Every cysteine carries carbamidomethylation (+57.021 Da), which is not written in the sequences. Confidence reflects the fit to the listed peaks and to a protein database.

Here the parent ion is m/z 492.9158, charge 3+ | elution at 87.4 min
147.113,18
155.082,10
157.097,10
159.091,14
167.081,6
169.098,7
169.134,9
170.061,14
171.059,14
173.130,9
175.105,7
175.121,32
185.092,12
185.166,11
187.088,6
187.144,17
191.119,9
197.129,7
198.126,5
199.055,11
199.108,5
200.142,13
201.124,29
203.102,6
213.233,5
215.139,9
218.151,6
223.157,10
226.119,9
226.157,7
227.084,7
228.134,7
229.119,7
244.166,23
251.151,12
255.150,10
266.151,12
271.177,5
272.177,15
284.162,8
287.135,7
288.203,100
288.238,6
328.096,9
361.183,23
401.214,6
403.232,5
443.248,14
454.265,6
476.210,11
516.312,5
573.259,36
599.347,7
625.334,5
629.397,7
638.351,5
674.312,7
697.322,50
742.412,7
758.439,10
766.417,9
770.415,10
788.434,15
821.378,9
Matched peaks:
175.105 a2
175.121 y1
185.092 b2-H2O
203.102 b2
287.135 y5++
361.183 y3
476.210 y4
573.259 y5
638.351 b7-H2O
674.312 y6
821.378 y7
Match: TTPSVVAFTPDGER - very strong, 99%
Chemical formula: C64H101N17O23 | Cleavages seen: 7 of 13 | Protein match: Stress-70 protein, mitochondrial (Hspa9, P48721) | Position in protein: 86-99 | Neutral mass: 1475.726 Da

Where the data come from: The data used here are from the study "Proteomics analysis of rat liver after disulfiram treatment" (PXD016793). Organism: Rattus norvegicus. Sample conditions: strain: Sprague-Dawley; material: liver; treatment: none (standard diet alone); dose: 0 mg/kg body weight; medium: standard diet; time: 12 weeks. Protease used: trypsin. Instrument used: Q Exactive. Fragmentation used: HCD.